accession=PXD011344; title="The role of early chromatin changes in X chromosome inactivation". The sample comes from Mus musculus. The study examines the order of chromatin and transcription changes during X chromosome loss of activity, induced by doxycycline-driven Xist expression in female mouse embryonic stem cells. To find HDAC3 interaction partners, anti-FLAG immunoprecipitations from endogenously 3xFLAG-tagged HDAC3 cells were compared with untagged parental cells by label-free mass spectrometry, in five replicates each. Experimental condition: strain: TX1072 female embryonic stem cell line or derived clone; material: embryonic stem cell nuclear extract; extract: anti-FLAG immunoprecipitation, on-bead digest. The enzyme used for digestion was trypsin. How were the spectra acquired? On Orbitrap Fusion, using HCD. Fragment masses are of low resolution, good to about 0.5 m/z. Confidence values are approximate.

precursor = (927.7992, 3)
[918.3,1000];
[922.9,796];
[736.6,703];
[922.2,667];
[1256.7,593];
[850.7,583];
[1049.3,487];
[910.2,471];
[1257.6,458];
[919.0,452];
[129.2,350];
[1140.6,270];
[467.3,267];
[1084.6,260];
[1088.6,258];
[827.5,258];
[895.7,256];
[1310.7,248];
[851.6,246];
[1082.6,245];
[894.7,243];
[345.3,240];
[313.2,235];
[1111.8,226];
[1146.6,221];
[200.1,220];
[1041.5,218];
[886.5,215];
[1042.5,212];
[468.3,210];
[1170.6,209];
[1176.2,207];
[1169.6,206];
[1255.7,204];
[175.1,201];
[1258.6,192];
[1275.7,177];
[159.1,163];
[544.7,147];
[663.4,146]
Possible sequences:
  LRDTEHSQDLDSALLRLEEEQQR [good]
Monoisotopic mass: 2780.3689 Da
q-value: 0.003
Measured neutral mass: 2780.376 Da
Matched peaks: {"175.1": "y1", "345.3": "y5²⁺", "736.6": "y12²⁺", "850.7": "y14²⁺", "922.2": "precursor-H2O³⁺", "1082.6": "b9", "1111.8": "b19²⁺", "1176.2": "b20²⁺", "1256.7": "y21²⁺", "1310.7": "b11"}